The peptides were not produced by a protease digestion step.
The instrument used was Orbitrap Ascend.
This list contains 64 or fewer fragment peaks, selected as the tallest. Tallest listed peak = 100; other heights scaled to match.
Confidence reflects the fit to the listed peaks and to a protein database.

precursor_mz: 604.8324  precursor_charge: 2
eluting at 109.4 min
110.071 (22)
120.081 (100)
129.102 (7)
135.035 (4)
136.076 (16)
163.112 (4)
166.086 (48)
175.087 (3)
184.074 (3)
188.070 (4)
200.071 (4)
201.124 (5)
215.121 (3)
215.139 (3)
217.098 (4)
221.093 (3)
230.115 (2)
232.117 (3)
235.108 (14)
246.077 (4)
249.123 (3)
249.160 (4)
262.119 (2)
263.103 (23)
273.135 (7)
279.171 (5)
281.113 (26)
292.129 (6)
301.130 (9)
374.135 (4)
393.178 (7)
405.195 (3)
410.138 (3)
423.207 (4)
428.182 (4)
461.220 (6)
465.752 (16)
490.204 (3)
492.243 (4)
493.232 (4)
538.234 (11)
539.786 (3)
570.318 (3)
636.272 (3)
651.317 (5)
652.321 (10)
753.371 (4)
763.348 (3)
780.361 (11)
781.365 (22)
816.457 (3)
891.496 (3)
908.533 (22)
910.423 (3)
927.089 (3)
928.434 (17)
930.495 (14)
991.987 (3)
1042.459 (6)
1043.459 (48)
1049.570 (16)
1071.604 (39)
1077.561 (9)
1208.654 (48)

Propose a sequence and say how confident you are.
HYLRVFNFL
Match confidence: 0.99

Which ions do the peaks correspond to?
imm H 110.071, imm F 120.081, imm Y 136.076, a2 273.135, y2 279.171, b2 301.130, b7++ 465.752, b4 570.318, b6 816.457, y7 908.533, b7 930.495, a8 1049.570, y8 1071.604, b8 1077.561, precursor 1208.654
Probable co-eluting peptide: KYMDIEFDF (2+, m/z 604.27): y1 166.086, y2 281.113, b3 423.207, y3 428.182, b4 538.234, b5 651.317, b6 780.361, b8 1042.459